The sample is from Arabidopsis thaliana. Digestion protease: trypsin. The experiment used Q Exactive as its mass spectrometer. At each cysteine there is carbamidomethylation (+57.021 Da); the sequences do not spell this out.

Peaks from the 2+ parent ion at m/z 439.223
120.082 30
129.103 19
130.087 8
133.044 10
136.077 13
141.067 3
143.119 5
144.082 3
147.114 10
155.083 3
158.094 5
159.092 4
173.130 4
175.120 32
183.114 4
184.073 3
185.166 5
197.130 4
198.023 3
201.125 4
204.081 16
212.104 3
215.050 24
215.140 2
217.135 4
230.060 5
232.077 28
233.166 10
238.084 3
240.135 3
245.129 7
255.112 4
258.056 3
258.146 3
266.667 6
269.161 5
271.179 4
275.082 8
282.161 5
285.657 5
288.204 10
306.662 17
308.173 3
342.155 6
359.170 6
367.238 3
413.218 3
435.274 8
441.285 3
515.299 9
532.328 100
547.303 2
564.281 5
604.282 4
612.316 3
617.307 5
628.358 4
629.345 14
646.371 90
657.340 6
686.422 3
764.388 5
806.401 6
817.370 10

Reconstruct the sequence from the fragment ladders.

The precursor at m/z 439.223 with charge 2+ has a neutral mass of 876.431 Da.

y ions in order from the C-terminus, measured from water plus a proton (19.018):
y1 175.120: +156.102 = R
y2 288.204: +113.084 = L/I
y3 435.274: +147.070 = F
y4 532.328: +97.054 = P
y5 646.371: +114.043 = N
y6 806.401: +160.030 = C(+57.02)
From the final y ion to the whole peptide (MH+): 71.04 = A

The assignment is ACNPFLR, and calculation gives its mass as 876.428 Da. The mass differences alone cannot distinguish L from I.

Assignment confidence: 99%
Labelled peaks: imm F = 120.082; imm C(cam) = 133.044; y1-NH3 = 158.094; y1 = 175.120; a2 = 204.081; int NP = 212.104; int PF-CO = 217.135; b2 = 232.077; int PF = 245.129; y4++ = 266.667; y2-NH3 = 271.179; int CN = 275.082; y2 = 288.204; y3 = 435.274; y4-NH3 = 515.299; y4 = 532.328; y5-NH3 = 629.345; y5 = 646.371; y6 = 806.401